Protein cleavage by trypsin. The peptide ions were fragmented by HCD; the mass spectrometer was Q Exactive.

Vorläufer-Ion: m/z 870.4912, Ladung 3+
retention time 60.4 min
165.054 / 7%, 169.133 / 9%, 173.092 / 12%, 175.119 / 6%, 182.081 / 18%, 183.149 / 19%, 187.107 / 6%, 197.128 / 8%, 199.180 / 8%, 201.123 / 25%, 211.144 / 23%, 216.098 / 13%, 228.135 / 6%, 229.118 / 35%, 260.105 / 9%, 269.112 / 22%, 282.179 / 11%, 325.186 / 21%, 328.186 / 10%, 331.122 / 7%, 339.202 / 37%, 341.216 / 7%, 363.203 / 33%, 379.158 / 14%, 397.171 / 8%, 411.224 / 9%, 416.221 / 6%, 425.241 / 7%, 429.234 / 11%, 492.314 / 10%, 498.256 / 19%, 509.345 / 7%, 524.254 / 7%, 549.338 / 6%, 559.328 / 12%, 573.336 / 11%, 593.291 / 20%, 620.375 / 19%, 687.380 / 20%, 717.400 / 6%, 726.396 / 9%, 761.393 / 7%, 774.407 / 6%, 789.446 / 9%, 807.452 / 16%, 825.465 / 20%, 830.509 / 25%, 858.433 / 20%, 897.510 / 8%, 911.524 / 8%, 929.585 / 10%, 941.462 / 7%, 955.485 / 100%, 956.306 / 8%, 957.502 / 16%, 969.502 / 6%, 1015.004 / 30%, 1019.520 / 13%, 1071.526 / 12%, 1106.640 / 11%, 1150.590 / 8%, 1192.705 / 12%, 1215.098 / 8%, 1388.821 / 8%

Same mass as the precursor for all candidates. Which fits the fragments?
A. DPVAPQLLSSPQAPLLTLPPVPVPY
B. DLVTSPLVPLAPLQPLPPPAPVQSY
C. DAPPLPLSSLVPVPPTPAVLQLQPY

Answer B: DLVTSPLVPLAPLQPLPPPAPVQSY.

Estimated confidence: confident
Explained peaks:
ion	m/z
y1	182.081
y2	269.112
y3	397.171
y5	593.291
y8	858.433
y9	955.485
b2	229.118
b3	328.186
b4	429.234
b7	726.396
b8	825.465
b11	1106.640
y3-H2O	379.158
b4-H2O	411.224
b5-H2O	498.256
b8-H2O	807.452
a2	201.123
VP-CO internal	169.133
PL-CO internal	183.149
VP internal	197.128
PL internal	211.144
QS internal	216.098
VQ internal	228.135
PLA internal	282.179
PVQ internal	325.186
PLQ internal	339.202
PPPA internal	363.203
PLAPL internal	492.314
PLQPL internal	549.338
PLPPPA internal	573.336
PLAPLQ internal	620.375